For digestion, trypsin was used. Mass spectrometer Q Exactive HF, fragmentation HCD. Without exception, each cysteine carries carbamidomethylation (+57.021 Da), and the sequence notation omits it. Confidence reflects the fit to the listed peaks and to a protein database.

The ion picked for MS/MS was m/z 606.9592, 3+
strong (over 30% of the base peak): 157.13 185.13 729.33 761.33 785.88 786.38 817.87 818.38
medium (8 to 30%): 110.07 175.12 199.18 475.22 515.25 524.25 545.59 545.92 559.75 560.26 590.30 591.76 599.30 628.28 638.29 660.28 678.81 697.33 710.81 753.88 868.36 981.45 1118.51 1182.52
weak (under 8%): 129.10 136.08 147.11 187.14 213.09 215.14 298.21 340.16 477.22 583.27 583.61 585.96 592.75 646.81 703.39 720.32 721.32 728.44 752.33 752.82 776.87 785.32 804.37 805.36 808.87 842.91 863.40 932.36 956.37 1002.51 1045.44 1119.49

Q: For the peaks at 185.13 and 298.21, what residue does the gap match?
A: A residue mass of 113.08, that of leucine or isoleucine (L/I), matches the observed gap of 113.08.

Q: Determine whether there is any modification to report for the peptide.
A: Yes. To be listed: oxidation on M9 and oxidation on M10.

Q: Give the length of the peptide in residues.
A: 15 residues.

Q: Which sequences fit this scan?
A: {"ALITTHHLM(+15.99)M(+15.99)YGNER": "99%"}

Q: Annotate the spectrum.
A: 157.13 a2+ | 761.33 y12++ | 185.13 b2+ | 729.33 y12-CH4SO++ | 786.38 y13-CH4SO++ isotope | 818.38 y13++ isotope | 785.88 y13-CH4SO++ | 817.87 y13++ | 660.28 y10++ | 710.81 y11++ | 110.07 imm. H | 545.92 y13+++ isotope | 175.12 y1+ | 628.28 y10-CH4SO++ | 591.76 y9++ | 1118.51 y9-CH4SO+ | 868.36 y7-CH4SO+ | 475.22 y4+ | 638.29 y5+ | 545.59 y13+++ | 678.81 y11-CH4SO++ | 559.75 y9-CH4SO++ | 1182.52 y9+ | 721.32 y6-CH4SO+ | 477.22 internal TTHH | 1045.44 y8+ | 785.32 y6+ | 215.14 internal IT | 340.16 internal TTH | 808.87 y13-H2O++ | 298.21 b3+ | 136.08 imm. Y | 932.36 y7+ | 187.14 internal IT-CO | 752.82 y12-NH3++ | 752.33 y12-H2O++